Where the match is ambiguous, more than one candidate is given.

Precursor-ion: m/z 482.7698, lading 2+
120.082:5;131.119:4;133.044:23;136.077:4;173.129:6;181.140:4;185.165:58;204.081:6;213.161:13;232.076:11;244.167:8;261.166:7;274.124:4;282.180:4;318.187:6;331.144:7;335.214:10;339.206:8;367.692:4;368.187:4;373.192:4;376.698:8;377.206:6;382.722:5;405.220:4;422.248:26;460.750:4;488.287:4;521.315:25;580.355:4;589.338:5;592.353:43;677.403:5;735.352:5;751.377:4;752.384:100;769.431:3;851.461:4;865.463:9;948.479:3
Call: VLC(+57.02)AVSGPR(+6.02) (prob. 99%)
Formula: C34[13C]6H71N13O12S
Intensity explained: 81%
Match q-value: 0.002
Source protein: Exosome complex component MTR3 (EXOSC6, Q5RKV6)
Protein positions: 62-70
Protein's organism: Homo sapiens
Measured neutral mass: 963.525 Da
Order not shown by the fragments: G7-P8
Assigned peaks: [(133.044, "immonium C(cam)"), (181.140, "y1"), (185.165, "a2"), (204.081, "C(+57.02)A-28 internal"), (213.161, "b2"), (232.076, "C(+57.02)A internal"), (261.166, "y2-17"), (274.124, "LC(+57.02) internal"), (318.187, "y3-17"), (331.144, "C(+57.02)AV internal"), (335.214, "y3"), (367.692, "y7-18(2+)"), (373.192, "b3"), (376.698, "y7(2+)"), (405.220, "y4-17"), (422.248, "y4"), (521.315, "y5"), (592.353, "y6"), (735.352, "y7-17"), (752.384, "y7"), (865.463, "y8")]

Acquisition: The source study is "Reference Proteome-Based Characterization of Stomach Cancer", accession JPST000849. The sample was sourced from Homo sapiens. Conditions of this sample: strain: SNU-5; material: cells; health: stomach cancer; fraction: fraction 7. Digestion protease: trypsin. The spectra come from Q Exactive, and fragmentation was by HCD.